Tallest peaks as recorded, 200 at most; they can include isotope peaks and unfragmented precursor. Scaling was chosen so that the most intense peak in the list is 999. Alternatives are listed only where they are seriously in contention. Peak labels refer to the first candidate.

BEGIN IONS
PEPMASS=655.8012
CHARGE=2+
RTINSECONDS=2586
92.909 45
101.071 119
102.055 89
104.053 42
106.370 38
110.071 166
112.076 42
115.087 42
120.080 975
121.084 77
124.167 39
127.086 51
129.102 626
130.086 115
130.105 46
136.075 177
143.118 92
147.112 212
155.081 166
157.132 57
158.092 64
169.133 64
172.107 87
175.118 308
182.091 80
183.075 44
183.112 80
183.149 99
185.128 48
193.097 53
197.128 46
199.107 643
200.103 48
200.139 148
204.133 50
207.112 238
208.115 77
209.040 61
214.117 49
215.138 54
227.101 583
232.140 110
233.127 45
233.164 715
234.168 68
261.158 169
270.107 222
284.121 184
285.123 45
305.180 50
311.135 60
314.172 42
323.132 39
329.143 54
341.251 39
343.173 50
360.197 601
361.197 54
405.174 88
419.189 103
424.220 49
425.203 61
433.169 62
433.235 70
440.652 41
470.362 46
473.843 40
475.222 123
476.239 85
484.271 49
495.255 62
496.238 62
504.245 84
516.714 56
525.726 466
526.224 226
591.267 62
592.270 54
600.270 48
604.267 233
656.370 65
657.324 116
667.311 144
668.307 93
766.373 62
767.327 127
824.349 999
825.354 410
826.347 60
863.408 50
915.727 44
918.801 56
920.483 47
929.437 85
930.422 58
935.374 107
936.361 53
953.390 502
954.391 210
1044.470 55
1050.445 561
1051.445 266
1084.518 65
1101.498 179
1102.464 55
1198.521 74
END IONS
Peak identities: imm. Q at 101.071, imm. E at 102.055, imm. F at 120.080, imm. F isotope at 121.084, imm. Y at 136.075, y1-NH3 at 158.092, y1 at 175.118, int(PE-CO) at 199.107, int(PE) at 227.101, y2 at 232.140, a2 at 233.164, a2 isotope at 234.168, b2 at 261.158, int(PEG) at 284.121, int(PEG) isotope at 285.123, y3-NH3 at 343.173, y3 at 360.197, y3 isotope at 361.197, y4 at 475.222, y9-H2O 2+ at 516.714, y9 2+ at 525.726, y9 2+ isotope at 526.224, y5 at 604.267, y6 at 767.327, y7 at 824.349, y7 isotope at 825.354, y8-H2O at 935.374, y8-NH3 at 936.361, y8 at 953.390, y8 isotope at 954.391, y9 at 1050.445, y9 isotope at 1051.445
Candidates, best first:
* FLPEGYEDQGR 0.99
Theoretical neutral mass: 1309.5939 Da; Explained intensity: 61%; Protein's organism: Nitrospira moscoviensis; Order taken from the database: F1-L2

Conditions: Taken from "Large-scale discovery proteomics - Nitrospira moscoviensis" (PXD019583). Species: Nitrospira moscoviensis. Conditions of this sample: run type: fraction series; strain: M-1; genome: NZ_CP011801.1; material: cells; medium: NOB mineral salts medium with nitrite; setting: membrane bioreactor, steady state; extract: soluble protein fraction, high pH reversed-phase fractionated; fraction: high pH fraction 3. Digestion enzyme: trypsin. MS instrument: Q Exactive.